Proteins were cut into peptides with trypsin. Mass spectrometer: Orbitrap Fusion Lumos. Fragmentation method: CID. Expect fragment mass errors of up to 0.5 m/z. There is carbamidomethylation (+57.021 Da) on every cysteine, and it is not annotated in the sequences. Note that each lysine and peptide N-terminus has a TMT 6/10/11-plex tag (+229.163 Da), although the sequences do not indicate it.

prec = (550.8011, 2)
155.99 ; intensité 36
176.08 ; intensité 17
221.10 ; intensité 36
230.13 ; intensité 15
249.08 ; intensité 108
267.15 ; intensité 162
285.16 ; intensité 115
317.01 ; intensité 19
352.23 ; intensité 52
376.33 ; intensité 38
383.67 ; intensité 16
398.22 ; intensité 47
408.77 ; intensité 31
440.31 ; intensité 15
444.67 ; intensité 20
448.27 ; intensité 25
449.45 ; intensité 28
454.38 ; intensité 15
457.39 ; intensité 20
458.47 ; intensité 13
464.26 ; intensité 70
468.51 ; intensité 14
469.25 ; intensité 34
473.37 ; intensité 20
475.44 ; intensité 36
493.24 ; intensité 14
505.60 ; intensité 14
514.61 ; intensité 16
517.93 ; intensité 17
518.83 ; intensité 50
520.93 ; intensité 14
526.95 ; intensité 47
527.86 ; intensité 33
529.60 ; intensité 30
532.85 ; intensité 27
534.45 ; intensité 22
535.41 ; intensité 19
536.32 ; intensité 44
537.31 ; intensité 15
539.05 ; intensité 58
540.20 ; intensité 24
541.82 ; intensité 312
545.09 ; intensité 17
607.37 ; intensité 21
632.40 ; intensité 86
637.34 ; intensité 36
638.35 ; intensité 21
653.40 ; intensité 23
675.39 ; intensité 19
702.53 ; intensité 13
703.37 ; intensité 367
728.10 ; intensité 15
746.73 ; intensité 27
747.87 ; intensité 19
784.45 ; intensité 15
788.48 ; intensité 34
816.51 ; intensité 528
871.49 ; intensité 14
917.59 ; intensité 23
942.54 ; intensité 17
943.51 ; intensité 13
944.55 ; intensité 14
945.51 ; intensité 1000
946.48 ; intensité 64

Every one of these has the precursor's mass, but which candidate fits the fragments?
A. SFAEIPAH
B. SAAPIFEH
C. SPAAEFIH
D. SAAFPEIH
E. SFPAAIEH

E
b and y ions matched: 7 for A, 7 for B, 5 for C, 6 for D and 13 for E.

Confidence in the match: high, 99%
Peaks accounted for: y(1) = 155.99, y(2)-H2O = 267.15, y(2) = 285.16, y(3) = 398.22, b(2) = 464.26, y(4) = 469.25, precursor-H2O^2+ = 541.82, b(4) = 632.40, y(6) = 637.34, b(5) = 703.37, a(6) = 788.48, b(6) = 816.51, a(7) = 917.59, b(7) = 945.51, b(7) isotope = 946.48